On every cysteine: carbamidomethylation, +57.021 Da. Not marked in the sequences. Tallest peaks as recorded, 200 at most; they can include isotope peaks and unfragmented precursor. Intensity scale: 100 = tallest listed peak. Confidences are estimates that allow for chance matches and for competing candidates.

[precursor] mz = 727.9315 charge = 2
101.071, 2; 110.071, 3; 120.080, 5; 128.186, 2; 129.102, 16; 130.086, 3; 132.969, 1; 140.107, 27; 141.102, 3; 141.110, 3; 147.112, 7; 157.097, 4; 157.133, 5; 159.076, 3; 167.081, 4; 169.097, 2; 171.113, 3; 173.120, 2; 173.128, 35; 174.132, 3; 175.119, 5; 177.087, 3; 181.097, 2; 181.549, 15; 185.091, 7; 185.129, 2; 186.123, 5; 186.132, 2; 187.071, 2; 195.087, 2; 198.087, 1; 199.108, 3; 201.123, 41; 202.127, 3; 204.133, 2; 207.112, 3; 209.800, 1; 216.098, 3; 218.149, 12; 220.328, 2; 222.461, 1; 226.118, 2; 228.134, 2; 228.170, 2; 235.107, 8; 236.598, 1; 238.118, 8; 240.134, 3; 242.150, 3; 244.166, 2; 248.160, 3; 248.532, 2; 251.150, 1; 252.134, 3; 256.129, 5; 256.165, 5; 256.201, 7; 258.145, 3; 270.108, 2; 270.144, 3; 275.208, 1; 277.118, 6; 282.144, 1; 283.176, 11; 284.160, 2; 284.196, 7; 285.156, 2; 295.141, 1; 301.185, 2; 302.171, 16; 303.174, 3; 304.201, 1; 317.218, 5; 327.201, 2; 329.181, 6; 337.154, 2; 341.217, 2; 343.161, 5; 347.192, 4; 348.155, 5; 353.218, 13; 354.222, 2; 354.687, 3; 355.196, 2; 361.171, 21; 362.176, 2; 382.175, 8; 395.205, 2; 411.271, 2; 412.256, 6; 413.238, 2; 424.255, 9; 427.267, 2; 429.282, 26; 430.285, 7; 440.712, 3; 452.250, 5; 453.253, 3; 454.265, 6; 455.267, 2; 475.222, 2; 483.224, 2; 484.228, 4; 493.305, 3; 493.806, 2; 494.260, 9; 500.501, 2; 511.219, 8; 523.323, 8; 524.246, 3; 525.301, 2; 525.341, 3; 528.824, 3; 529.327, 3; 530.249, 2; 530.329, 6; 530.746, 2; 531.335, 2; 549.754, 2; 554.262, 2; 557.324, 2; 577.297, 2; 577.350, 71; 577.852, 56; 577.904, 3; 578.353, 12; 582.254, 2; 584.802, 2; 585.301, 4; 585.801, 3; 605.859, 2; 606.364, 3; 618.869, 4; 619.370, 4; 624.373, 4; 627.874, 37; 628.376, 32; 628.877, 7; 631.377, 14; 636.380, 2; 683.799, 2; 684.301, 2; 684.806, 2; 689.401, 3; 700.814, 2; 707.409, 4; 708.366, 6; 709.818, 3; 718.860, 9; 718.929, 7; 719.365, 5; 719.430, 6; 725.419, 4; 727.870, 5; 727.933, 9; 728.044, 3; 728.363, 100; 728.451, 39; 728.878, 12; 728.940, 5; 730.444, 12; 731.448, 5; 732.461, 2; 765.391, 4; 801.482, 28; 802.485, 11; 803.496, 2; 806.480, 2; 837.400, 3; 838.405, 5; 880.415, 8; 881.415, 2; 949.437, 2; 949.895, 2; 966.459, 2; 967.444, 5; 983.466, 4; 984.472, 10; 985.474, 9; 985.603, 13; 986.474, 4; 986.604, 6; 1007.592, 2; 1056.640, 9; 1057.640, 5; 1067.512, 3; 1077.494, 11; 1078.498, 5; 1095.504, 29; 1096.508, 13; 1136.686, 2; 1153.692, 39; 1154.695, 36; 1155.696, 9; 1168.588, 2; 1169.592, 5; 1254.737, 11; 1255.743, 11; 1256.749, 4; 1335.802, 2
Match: TVTPAK(+56.03)AVTTPGKK
Probability correct: 90%
Modifications: propionylation on K6
Calculated mass: 1453.8504 Da
Bonds covered: 11 of 13
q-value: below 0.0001
Source protein: Nucleolin (NCL, P19338)
Location: 97-110
Order taken from the database: T1-V2, P11-G12
Identified fragments: 577.350 (y11^2), 577.852 (y11^2 M+1), 201.123 (b2), 1153.692 (y11), 627.874 (y12^2), 1154.695 (y11 M+1), 173.128 (a2), 628.376 (y12^2 M+1), 801.482 (y8), 429.282 (y4), 302.171 (b3), 129.102 (y1-H2O), 631.377 (y6), 985.603 (y9), 353.218 (int PAK(+56.03)), 730.444 (y7), 578.353 (y11^2 M+2), 283.176 (int PGK), 1254.737 (y12), 1255.743 (y12 M+1), 802.485 (y8 M+1), 424.255 (int PAK(+56.03)A), 1056.640 (y10), 727.933 (precursor^2), 1155.696 (y11 M+2), 238.118 (int TPG-H2O), 523.323 (int PAK(+56.03)AV), 628.877 (y12^2 M+2), 718.929 (precursor-H2O^2), 147.112 (y1), 430.285 (y4 M+1), 454.265 (b9-H2O^2), 986.604 (y9 M+1), 719.430 (precursor-H2O^2 M+1), 412.256 (y4-NH3), 530.329 (y5), 256.129 (int TPG), 731.448 (y7 M+1), 452.250 (b5-H2O), 1057.640 (y10 M+1), 256.165 (int AK(+56.03)), 186.123 (int GK), 618.869 (y12-H2O^2), 619.370 (y12-H2O^2 M+1), 624.373 (int PAK(+56.03)AVT), 725.419 (b7), 707.409 (b7-H2O), 1256.749 (y12 M+2), 130.086 (y1-NH3), 199.108 (int TP), 141.102 (int PA-CO), 174.132 (a2 M+1), 528.824 (y10^2), 270.144 (int TPA), 529.327 (y10^2 M+1), 493.305 (y9^2), 171.113 (int AV), 303.174 (b3 M+1), 252.134 (int TPA-H2O), 202.127 (b2 M+1), 411.271 (y4-H2O), 284.160 (b3-H2O), 531.335 (y5 M+1), 803.496 (y8 M+2), 354.222 (int PAK(+56.03) M+1), 169.097 (int PA), 806.480 (b8-H2O), 327.201 (int AK(+56.03)A), 228.170 (int AK(+56.03)-CO), 493.806 (y9^2 M+1), 1335.802 (y13-H2O), 181.097 (int TP-H2O), 275.208 (y2)

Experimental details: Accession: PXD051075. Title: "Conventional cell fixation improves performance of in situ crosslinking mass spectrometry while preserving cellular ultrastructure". The study's record names Escherichia coli and Homo sapiens. The peptides result from digestion with trypsin. Fragmentation: HCD; instrument: Orbitrap Eclipse.